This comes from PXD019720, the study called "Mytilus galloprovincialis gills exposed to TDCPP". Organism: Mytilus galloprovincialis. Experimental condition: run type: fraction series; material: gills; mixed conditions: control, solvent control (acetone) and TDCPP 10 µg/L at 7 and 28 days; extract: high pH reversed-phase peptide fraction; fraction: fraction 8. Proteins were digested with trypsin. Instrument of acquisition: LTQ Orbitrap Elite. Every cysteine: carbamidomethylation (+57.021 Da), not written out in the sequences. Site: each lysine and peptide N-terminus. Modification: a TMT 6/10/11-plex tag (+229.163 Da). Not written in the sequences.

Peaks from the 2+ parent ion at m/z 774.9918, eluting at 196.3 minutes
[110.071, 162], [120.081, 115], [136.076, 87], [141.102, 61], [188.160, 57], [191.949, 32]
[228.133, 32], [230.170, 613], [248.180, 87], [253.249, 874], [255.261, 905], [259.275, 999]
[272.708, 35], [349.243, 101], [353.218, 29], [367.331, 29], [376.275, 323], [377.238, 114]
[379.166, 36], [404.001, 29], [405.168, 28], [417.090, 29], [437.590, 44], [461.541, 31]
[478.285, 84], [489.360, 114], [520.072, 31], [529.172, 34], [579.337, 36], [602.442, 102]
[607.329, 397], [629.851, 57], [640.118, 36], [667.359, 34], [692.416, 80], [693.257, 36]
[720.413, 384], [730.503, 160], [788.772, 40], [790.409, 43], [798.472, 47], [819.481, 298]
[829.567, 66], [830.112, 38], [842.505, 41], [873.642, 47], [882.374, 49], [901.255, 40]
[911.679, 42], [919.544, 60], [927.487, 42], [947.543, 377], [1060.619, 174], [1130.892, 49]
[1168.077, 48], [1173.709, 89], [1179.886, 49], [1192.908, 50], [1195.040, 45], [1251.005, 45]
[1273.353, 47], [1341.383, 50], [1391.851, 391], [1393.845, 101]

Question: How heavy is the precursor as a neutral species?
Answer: M = (m/z − 1.00728) × 2 = 1547.969 Da.

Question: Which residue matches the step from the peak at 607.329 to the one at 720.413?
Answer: The gap equals 113.084 and corresponds to leucine or isoleucine (L/I), which has a residue mass of 113.084.

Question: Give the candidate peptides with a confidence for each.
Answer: FTELVQLIK (very high)

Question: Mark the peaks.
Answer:
cleaved tag 230.17
b3 607.33
b4 720.41
b6 947.54
y1 376.28
b5 819.48
b7 1060.62
y4 730.50
immonium F 120.08
b1 377.24
y2 489.36
y3 602.44
a1 349.24
b8 1173.71
b2 478.29
a4 692.42
y5 829.57
a6 919.54
a3 579.34

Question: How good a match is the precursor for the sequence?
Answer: m/z (calc) = 774.9919; error = -0.1 ppm.